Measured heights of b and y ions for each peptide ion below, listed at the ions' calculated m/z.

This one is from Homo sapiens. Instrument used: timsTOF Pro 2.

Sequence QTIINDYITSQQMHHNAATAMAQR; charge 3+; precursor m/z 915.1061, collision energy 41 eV
230.114 100 b2
343.198 58 b3
570.325 26 b5
604.291 34 y11^2+
677.340 60 y6
685.352 31 b6
733.841 20 y13^2+
797.870 94 y14^2+
819.414 62 y8
891.910 77 y16^2+
948.452 63 y17^2+
961.499 66 b8
998.471 99 b17^2+
1029.983 69 y18^2+
1070.516 56 y10
1144.518 35 y20^2+
1201.060 82 y21^2+
1257.602 56 y22^2+

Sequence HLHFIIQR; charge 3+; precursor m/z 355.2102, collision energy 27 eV
251.150 87 b2
303.178 56 y2
381.227 57 b6^2+
388.209 44 b3
416.262 41 y3
529.346 73 y4
535.278 100 b4
676.414 58 y5
813.473 22 y6

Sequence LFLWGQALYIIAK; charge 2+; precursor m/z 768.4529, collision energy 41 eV
218.150 31 y2
261.160 53 b2
331.234 100 y3
374.244 50 b3
444.318 28 y4
560.323 35 b4
607.381 31 y5
617.345 34 b5
720.465 34 y6
791.503 54 y7
816.440 28 b7
919.561 81 y8
929.524 30 b8
976.583 86 y9
1092.588 16 b9
1162.662 48 y10
1205.672 9 b10
1275.746 51 y11

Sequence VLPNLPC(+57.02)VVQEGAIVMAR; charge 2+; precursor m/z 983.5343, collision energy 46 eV
377.197 48 y3
424.255 100 b4
476.265 39 y4
537.340 54 b5
589.349 29 y5
634.392 39 b6
717.408 5 y7
794.423 26 b7
846.450 42 y8
893.491 61 b8
974.509 38 y9
992.560 28 b9
1073.577 36 y10
1172.646 28 y11
1332.676 21 y12
1429.729 23 y13

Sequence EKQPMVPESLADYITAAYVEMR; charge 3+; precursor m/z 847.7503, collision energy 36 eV
534.270 36 y4
663.324 100 b12^2+
697.334 35 y5
713.365 47 b6
744.856 76 b13^2+
768.371 58 y6
801.895 43 y14^2+
839.408 42 y7
914.943 58 y16^2+
922.959 22 b17^2+
940.456 70 y8
1053.540 38 y9
1488.704 38 b13

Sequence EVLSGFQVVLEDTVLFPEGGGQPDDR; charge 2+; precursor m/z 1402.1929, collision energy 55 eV
502.226 59 y4
761.383 30 b7
860.451 88 b8
1027.444 56 y10
1174.512 81 y11
1201.646 100 b11
1287.596 12 y12

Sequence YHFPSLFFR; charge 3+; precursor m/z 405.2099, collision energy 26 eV
273.129 12 b4^2+
301.130 19 b2
322.187 20 y2
448.198 22 b3
469.256 100 y3
582.340 10 y4
632.283 46 b5
669.372 14 y5
745.367 9 b6
766.425 16 y6
1039.504 2 b8